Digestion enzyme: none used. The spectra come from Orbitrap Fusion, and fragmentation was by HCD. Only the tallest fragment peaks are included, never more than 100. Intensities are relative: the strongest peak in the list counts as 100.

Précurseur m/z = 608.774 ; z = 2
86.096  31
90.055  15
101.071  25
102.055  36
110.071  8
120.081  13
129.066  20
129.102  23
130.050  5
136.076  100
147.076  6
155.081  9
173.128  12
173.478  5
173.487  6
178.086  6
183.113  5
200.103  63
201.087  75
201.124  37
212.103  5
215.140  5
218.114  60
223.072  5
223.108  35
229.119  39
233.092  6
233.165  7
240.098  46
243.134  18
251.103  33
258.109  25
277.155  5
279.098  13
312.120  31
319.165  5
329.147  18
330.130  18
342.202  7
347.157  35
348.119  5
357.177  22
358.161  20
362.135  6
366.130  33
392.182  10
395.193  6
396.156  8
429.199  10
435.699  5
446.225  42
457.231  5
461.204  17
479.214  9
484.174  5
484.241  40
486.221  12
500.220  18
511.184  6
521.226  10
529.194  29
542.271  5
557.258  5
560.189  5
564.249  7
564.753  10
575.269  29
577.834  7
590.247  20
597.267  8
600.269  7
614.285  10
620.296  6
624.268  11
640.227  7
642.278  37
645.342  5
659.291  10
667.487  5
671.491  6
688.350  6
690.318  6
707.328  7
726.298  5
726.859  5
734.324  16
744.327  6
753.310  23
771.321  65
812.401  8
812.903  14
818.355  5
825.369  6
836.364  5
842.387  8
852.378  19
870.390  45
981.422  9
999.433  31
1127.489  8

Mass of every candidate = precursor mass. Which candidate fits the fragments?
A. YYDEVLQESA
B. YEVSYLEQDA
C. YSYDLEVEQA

C, sequence YSYDLEVEQA. b and y ions matched: 2 for A, 7 for B and 13 for C.

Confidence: 99%
What each peak is: 86.096: imm. L/I | 90.055: y1+ | 101.071: imm. Q | 102.055: imm. E | 136.076: imm. Y | 200.103: y2-H2O+ | 201.087: y2-NH3+ | 201.124: internal-DL-CO | 215.140: internal-LE-CO | 218.114: y2+ | 223.108: a2+ | 229.119: internal-DL | 233.092: b2-H2O+ | 240.098: internal-EQ-H2O | 243.134: internal-LE | 251.103: b2+ | 258.109: internal-EQ | 279.098: internal-YD | 329.147: y3-H2O+ | 330.130: y3-NH3+ | 342.202: internal-LEV | 347.157: y3+ | 348.119: internal-SYD-H2O | 357.177: internal-VEQ | 358.161: internal-DLE | 366.130: internal-SYD | 392.182: internal-YDL | 396.156: b3-H2O+ | 429.199: y4-NH3+ | 446.225: y4+ | 457.231: internal-DLEV | 479.214: internal-SYDL | 486.221: internal-EVEQ | 511.184: b4-H2O+ | 521.226: internal-YDLE | 529.194: b4+ | 557.258: y5-H2O+ | 575.269: y5+ | 614.285: a5+ | 624.268: b5-H2O+ | 642.278: b5+ | 688.350: y6+ | 753.310: b6-H2O+ | 771.321: b6+ | 852.378: b7-H2O+ | 870.390: b7+ | 981.422: b8-H2O+ | 999.433: b8+ | 1127.489: b9+